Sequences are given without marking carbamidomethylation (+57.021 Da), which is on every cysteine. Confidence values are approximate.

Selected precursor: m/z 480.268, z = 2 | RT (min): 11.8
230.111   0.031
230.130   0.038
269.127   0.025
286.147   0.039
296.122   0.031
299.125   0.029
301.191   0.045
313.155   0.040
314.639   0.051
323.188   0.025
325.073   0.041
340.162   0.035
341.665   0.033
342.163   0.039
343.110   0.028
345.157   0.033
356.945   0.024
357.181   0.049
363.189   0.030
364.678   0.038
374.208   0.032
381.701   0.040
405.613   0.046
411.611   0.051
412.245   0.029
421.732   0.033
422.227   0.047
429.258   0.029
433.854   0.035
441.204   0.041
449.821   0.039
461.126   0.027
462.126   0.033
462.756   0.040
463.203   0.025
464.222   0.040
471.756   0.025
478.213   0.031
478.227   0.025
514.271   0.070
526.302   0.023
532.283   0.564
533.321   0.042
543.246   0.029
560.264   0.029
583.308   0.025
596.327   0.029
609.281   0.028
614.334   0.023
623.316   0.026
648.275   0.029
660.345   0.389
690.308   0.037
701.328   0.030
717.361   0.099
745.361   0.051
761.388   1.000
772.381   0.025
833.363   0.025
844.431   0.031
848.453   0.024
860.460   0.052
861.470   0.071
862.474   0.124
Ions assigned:
374.208 → y3
532.283 → y5
660.345 → y6
761.388 → y7
860.460 → y8
286.147 → y2-NH3
357.181 → y3-NH3
514.271 → y5-H2O
421.732 → y8-H2O++
422.227 → y8-NH3++
471.756 → prec-NH3++
230.111 → internal-TQ
Possible identities: {"VVTQGTAQR": "confident, 99%"}
Modifications: none
Formula: C39H70N14O14
Calculated monoisotopic mass: 958.5196 Da
Backbone bonds with an ion: 5 of 8
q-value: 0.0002
Taxon: Caulobacter vibrioides
Neutral mass: 958.521 Da

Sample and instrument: The sample derives from Caulobacter vibrioides NA1000. Recorded for this sample: strain: NA1000; material: whole cells. The digesting enzyme was trypsin. The instrument was timsTOF Pro.